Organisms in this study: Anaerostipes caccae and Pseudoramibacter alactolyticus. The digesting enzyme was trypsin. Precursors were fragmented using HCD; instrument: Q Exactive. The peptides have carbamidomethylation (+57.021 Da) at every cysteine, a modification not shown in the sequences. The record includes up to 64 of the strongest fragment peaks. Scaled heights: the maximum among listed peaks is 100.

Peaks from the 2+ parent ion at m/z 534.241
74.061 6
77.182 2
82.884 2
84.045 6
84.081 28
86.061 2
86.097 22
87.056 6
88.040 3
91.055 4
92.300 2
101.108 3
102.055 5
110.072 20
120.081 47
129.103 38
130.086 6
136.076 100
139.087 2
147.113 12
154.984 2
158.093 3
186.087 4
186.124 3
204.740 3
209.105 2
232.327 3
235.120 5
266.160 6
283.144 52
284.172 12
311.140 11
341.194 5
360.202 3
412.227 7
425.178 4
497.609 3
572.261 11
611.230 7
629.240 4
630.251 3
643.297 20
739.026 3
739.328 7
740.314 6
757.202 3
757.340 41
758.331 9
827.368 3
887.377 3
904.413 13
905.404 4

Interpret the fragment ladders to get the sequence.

Precursor (2+) at m/z 534.241: neutral mass 1066.467 Da.

Stepping through the y ions from the C-terminus, beginning from water plus a proton (19.018):
y1 147.113: +128.095 = K
y2 284.172: +137.059 = H
y? 412.227: +128.055 = tentatively Q, or A + G, order unknown
y? 572.261: +160.034 = C(+57.02)
y? 643.297: +71.036 = A
y? 757.340: +114.043 = N
y? 904.413: +147.073 = F
Delta mass, final y ion to intact peptide (MH+): 163.06 = Y

Starting from a proton (1.007), the b series reads from the N-terminus:
b2 311.140: +310.133 = tentatively F + Y, order unknown
b3 425.178: +114.038 = N

Sequence with mass gaps: YFNAC[128.055 Da]HK.

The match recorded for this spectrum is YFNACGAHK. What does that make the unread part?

GA accounts for the 128.055 gap (calc. 128.059).
The whole peptide comes to 1066.465 Da, against 1066.467 measured.

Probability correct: 99%
Marked peaks:
- y(1), 147.113
- y(2), 284.172
- y(4), 412.227
- y(5), 572.261
- y(6), 643.297
- y(7), 757.340
- y(8), 904.413
- b(2), 311.140
- b(3), 425.178
- y(1)-18, 129.103
- y(1)-17, 130.086
- y(2)-18, 266.160
- y(7)-17, 740.314
- y(8)-17, 887.377
- a(2), 283.144
- internal NA-28, 158.093
- internal NA, 186.087
- internal AH, 209.105
- imm(K-17), 84.081
- imm(N), 87.056
- imm(K), 101.108
- imm(H), 110.072
- imm(F), 120.081
- imm(Y), 136.076